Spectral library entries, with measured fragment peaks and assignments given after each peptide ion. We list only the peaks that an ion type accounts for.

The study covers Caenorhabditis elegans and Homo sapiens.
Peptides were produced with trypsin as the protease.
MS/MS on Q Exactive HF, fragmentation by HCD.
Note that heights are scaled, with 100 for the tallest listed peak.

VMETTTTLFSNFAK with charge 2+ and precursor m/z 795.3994
120.08,98 (imm(F))
129.10,33 (y(1)-H2O)
130.09,26 (y(1)-NH3)
147.11,41 (y(1))
200.14,9 (y(2)-H2O)
201.12,17 (y(2)-NH3)
203.12,100 (a(2))
218.15,14 (y(2))
231.12,42 (b(2))
349.15,8 (internal-FSN)
360.16,13 (b(3))
362.14,6 (internal-MET)
365.22,9 (y(3))
479.26,10 (y(4))
566.30,25 (y(5))
713.36,27 (y(6))
786.39,6 (precursor-H2O(2+))
826.45,18 (y(7))
927.50,17 (y(8))
1028.55,20 (y(9))
1129.58,14 (y(10))
1230.64,12 (y(11))
1359.67,10 (y(12))
Conf.: 0.99

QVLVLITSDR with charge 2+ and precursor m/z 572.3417
84.05,10 (imm(Q-NH3))
86.10,88 (imm(L/I))
88.04,5 (imm(D))
101.07,11 (a(1))
112.09,6 (imm(R-NH3))
158.09,9 (y(1)-NH3)
175.12,63 (y(1))
185.17,17 (internal-VL-CO)
199.18,9 (internal-LI-CO)
200.14,85 (a(2))
210.12,45 (b(2)-H2O)
211.11,5 (b(2)-NH3)
213.16,16 (internal-VL)
227.17,5 (internal-LI)
228.13,40 (b(2))
273.12,4 (y(2)-NH3)
323.21,31 (b(3)-H2O)
324.19,26 (b(3)-NH3)
326.24,8 (internal-LVL)
341.22,21 (b(3))
360.15,5 (y(3)-NH3)
377.18,6 (y(3))
422.28,10 (b(4)-H2O)
423.26,17 (b(4)-NH3)
461.20,9 (y(4)-NH3)
478.23,35 (y(4))
535.36,4 (b(5)-H2O)
536.35,4 (b(5)-NH3)
563.34,25 (precursor-H2O(2+))
591.31,64 (y(5))
704.39,100 (y(6))
803.46,56 (y(7))
916.55,85 (y(8))
1015.62,4 (y(9))
Conf.: 0.99